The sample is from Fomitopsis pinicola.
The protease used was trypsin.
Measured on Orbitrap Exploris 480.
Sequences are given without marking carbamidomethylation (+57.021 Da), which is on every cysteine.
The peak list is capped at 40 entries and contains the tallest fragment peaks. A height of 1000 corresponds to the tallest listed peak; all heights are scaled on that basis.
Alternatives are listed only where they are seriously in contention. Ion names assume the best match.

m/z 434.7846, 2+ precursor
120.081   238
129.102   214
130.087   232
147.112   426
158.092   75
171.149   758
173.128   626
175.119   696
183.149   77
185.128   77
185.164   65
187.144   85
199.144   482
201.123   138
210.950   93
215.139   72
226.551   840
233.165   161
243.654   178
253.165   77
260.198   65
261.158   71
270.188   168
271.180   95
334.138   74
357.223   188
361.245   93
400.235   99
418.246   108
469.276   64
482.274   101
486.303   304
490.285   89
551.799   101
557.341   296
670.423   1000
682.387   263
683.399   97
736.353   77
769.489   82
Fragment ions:
- 670.423: y(6)
- 171.149: a(2)
- 175.119: y(1)
- 199.144: b(2)
- 486.303: y(4)
- 557.341: y(5)
- 243.654: y(4)²⁺
- 187.144: internal-LT-CO
- 769.489: y(7)
- 185.128: internal-LA
- 158.092: y(1)-NH3
- 215.139: internal-LT
- 469.276: y(4)-NH3
Peptide: VVLAPLTR (prob. 99%)
Formula: C40H73N11O10 | Bond coverage: 5 of 7 | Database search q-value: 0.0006 | Measured neutral mass: 867.555 Da
Likely interfering peptide: SIRPLDMETIK (3+, m/z 434.91): y(1) 147.112, b(2) 201.123, y(2) 260.198, b(3) 357.223, y(3) 361.245, y(4) 490.285, b(6) 682.387, y(6) 736.353